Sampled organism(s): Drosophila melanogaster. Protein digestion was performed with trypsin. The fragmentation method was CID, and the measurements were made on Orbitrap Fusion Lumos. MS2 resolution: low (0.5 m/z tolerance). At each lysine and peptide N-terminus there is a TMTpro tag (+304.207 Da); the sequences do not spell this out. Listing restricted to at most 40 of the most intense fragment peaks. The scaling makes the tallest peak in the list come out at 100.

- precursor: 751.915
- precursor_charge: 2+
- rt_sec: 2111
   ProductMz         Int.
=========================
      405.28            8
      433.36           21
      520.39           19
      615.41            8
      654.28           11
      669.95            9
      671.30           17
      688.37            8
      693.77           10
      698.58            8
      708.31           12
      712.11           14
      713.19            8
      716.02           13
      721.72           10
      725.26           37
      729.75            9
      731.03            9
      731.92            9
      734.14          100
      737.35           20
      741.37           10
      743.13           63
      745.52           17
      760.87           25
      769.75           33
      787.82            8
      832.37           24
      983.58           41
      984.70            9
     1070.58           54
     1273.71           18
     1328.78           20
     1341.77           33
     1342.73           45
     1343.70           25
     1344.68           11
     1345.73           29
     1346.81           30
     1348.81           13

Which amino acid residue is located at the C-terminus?
Arginine, i.e. R.

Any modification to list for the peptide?
No reportable modification.

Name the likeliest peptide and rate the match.
QSPQSPTQAVR (very strong, 99%)

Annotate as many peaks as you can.
m/z 671.30: y6
m/z 983.58: y9
m/z 1070.58: y10
m/z 433.36: b1
m/z 520.39: b2
m/z 745.52: b4
m/z 832.37: b5
m/z 1328.78: b10
m/z 741.37: y7-NH3
m/z 405.28: a1
m/z 743.13: p-H2O 2+
m/z 984.70: y9 M+1